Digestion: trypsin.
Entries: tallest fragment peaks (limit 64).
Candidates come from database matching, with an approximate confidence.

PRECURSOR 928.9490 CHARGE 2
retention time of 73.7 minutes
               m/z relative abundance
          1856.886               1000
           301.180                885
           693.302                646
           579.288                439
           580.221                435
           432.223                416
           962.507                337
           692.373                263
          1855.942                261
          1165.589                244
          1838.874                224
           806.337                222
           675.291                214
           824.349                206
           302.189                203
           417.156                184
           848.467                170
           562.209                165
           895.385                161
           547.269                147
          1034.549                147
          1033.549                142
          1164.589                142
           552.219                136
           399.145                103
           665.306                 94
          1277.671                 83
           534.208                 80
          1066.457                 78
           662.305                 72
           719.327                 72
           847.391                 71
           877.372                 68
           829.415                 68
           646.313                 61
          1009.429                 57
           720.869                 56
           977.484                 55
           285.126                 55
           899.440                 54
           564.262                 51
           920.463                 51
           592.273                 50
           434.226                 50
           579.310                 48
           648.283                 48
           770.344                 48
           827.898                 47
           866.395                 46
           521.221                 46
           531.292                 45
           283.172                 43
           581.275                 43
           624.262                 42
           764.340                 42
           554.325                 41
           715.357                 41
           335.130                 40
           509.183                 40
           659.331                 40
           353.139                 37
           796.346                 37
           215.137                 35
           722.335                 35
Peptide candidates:
  EATDYLMANGVIFMPGK 99%
Elemental formula: C83H129N19O25S2
Theoretical neutral mass: 1855.8848 Da
Matched intensity: 60%
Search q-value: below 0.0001
Assigned peaks:
  399.15 b4-H2O
  417.16 b4
  432.22 y4
  562.21 b5-H2O
  579.29 y5
  580.22 b5
  675.29 b6-H2O
  692.37 y6
  693.30 b6
  720.87 y13 2+
  796.35 a7
  806.34 b7-H2O
  824.35 b7
  848.47 y8
  877.37 b8-H2O
  895.39 b8
  962.51 y9
  1009.43 b9
  1033.55 y10
  1034.55 y10 M+1
  1066.46 b10
  1164.59 y11
  1277.67 y12
  1856.89 precursor